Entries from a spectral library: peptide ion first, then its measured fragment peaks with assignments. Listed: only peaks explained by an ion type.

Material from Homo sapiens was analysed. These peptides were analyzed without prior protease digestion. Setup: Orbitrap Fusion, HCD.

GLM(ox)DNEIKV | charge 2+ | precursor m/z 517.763
```text
add_peak(84.044, 3.4) [immonium E-18]
add_peak(84.081, 37.8) [immonium K-17]
add_peak(86.096, 64.3) [immonium L/I]
add_peak(102.055, 3.6) [immonium E]
add_peak(118.086, 13.1) [y1]
add_peak(143.118, 100.0) [a2]
add_peak(171.113, 33.7) [b2]
add_peak(229.155, 7.9) [y2-17]
add_peak(230.077, 7.9) [internal-DN]
add_peak(235.075, 4.7) [internal-M(ox)D-28]
add_peak(242.186, 5.8) [internal-IK]
add_peak(244.093, 8.3) [internal-NE]
add_peak(246.181, 65.5) [y2]
add_peak(263.070, 10.6) [internal-M(ox)D]
add_peak(318.148, 7.0) [b3]
add_peak(357.177, 3.6) [internal-NEI]
add_peak(359.120, 12.2) [internal-DNE]
add_peak(359.265, 12.5) [y3]
add_peak(377.113, 6.8) [internal-M(ox)DN]
add_peak(400.711, 6.1) [y7-64(2+)]
add_peak(432.710, 28.6) [y7(2+)]
add_peak(433.175, 3.3) [b4]
add_peak(459.224, 10.7) [b8(2+)]
add_peak(470.297, 3.6) [y4-18]
add_peak(472.203, 3.6) [internal-DNEI]
add_peak(485.764, 7.0) [precursor-64(2+)]
add_peak(488.307, 3.4) [y4]
add_peak(506.155, 19.4) [internal-M(ox)DNE]
add_peak(508.758, 7.6) [precursor-18(2+)]
add_peak(509.254, 5.4) [precursor-17(2+)]
add_peak(602.351, 8.7) [y5]
add_peak(612.262, 3.5) [b6-64]
add_peak(659.234, 6.1) [b6-17]
add_peak(676.260, 9.7) [b6]
add_peak(717.377, 31.3) [y6]
add_peak(725.346, 3.9) [b7-64]
add_peak(771.333, 3.8) [b7-18]
add_peak(772.318, 21.4) [b7-17]
add_peak(789.344, 32.2) [b7]
add_peak(800.413, 15.7) [y7-64]
add_peak(864.412, 69.4) [y7]
add_peak(917.437, 8.1) [b8]
```
Reliability: confident, 99%

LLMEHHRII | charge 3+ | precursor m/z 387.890
```text
add_peak(86.096, 72.7) [immonium L/I]
add_peak(104.053, 5.8) [immonium M]
add_peak(110.071, 30.2) [immonium H]
add_peak(112.087, 2.2) [immonium R-17]
add_peak(199.180, 28.5) [a2]
add_peak(217.137, 7.4) [internal-LM-28]
add_peak(227.175, 11.4) [b2]
add_peak(245.132, 2.5) [internal-LM]
add_peak(249.098, 7.8) [internal-EH-18]
add_peak(267.109, 6.9) [internal-EH]
add_peak(294.167, 3.7) [internal-HR]
add_peak(338.206, 17.5) [y5(2+)]
add_peak(350.195, 1.9) [y8(3+)]
add_peak(380.138, 2.2) [internal-MEH-18]
add_peak(393.722, 5.5) [y6-18(2+)]
add_peak(398.149, 9.0) [internal-MEH]
add_peak(402.727, 5.9) [y6(2+)]
add_peak(459.242, 2.1) [b7(2+)]
add_peak(468.247, 100.0) [y7(2+)]
add_peak(511.233, 5.4) [internal-LMEH]
add_peak(524.790, 85.8) [y8(2+)]
add_peak(538.346, 24.9) [y4]
add_peak(624.316, 3.2) [b5]
add_peak(675.404, 14.8) [y5]
add_peak(804.446, 12.3) [y6]
add_peak(935.487, 2.9) [y7]
```
Reliability: confident, 99%

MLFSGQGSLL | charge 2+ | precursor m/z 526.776
```text
add_peak(84.044, 6.0) [immonium Q-17]
add_peak(86.096, 100.0) [immonium L/I]
add_peak(101.071, 4.1) [immonium Q]
add_peak(104.053, 8.6) [immonium M]
add_peak(120.081, 17.2) [immonium F]
add_peak(132.102, 47.4) [y1]
add_peak(173.128, 5.0) [internal-SL-28]
add_peak(186.087, 3.2) [internal-GQ]
add_peak(201.123, 3.6) [internal-SL]
add_peak(217.137, 23.9) [a2]
add_peak(233.165, 2.9) [internal-LF-28]
add_peak(235.108, 2.3) [internal-FS]
add_peak(240.135, 3.2) [internal-GSL-18]
add_peak(245.132, 15.9) [b2]
add_peak(245.186, 15.7) [y2]
add_peak(255.109, 1.7) [internal-SGQ-18]
add_peak(258.145, 2.6) [internal-GSL]
add_peak(261.160, 3.0) [internal-LF]
add_peak(273.120, 2.9) [internal-SGQ]
add_peak(371.228, 2.2) [y4-18]
add_peak(389.240, 5.2) [y4]
add_peak(392.200, 5.7) [b3]
add_peak(420.188, 2.3) [internal-FSGQ]
add_peak(479.233, 4.4) [b4]
add_peak(517.771, 10.8) [precursor-18(2+)]
add_peak(536.254, 2.3) [b5]
add_peak(574.320, 3.1) [y6]
add_peak(661.353, 5.2) [y7]
add_peak(664.312, 10.5) [b6]
add_peak(703.322, 2.1) [b7-18]
add_peak(721.333, 3.5) [b7]
add_peak(790.354, 16.8) [b8-18]
add_peak(808.365, 17.2) [b8]
add_peak(903.439, 16.3) [b9-18]
add_peak(921.449, 25.9) [b9]
```
Reliability: confident, 99%

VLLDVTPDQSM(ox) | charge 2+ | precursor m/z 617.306
```text
add_peak(86.096, 22.7) [immonium L/I]
add_peak(101.071, 3.3) [immonium Q]
add_peak(166.053, 26.3) [y1]
add_peak(173.128, 4.5) [internal-VT-28]
add_peak(183.112, 3.9) [internal-VT-18]
add_peak(185.092, 3.8) [internal-PD-28]
add_peak(185.164, 29.0) [a2]
add_peak(187.107, 3.5) [internal-DV-28]
add_peak(189.086, 7.8) [y2-64]
add_peak(199.180, 5.2) [internal-LL-28]
add_peak(201.123, 5.6) [internal-VT]
add_peak(213.087, 8.1) [internal-PD]
add_peak(213.159, 27.1) [b2]
add_peak(215.102, 4.9) [internal-DV]
add_peak(227.175, 4.9) [internal-LL]
add_peak(229.117, 5.4) [internal-LD]
add_peak(235.074, 4.5) [y2-18]
add_peak(253.085, 27.3) [y2]
add_peak(326.243, 5.0) [b3]
add_peak(328.186, 5.2) [internal-LDV]
add_peak(341.145, 12.5) [internal-PDQ]
add_peak(342.202, 6.7) [internal-LLD]
add_peak(363.132, 4.8) [y3-18]
add_peak(364.116, 3.3) [y3-17]
add_peak(423.260, 7.6) [b4-18]
add_peak(428.177, 4.0) [internal-PDQS]
add_peak(441.270, 16.6) [b4]
add_peak(512.344, 5.4) [a5]
add_peak(529.224, 4.5) [y5-64]
add_peak(540.339, 40.6) [b5]
add_peak(575.213, 8.4) [y5-18]
add_peak(576.198, 7.0) [y5-17]
add_peak(593.224, 100.0) [y5]
add_peak(608.303, 8.9) [precursor-18(2+)]
add_peak(623.377, 11.7) [b6-18]
add_peak(641.387, 36.8) [b6]
add_peak(676.262, 4.2) [y6-18]
add_peak(694.271, 76.5) [y6]
add_peak(908.366, 7.7) [y8]
add_peak(981.526, 11.2) [b9]
add_peak(1021.450, 5.9) [y9]
add_peak(1068.560, 7.5) [b10]
```
Reliability: confident, 99%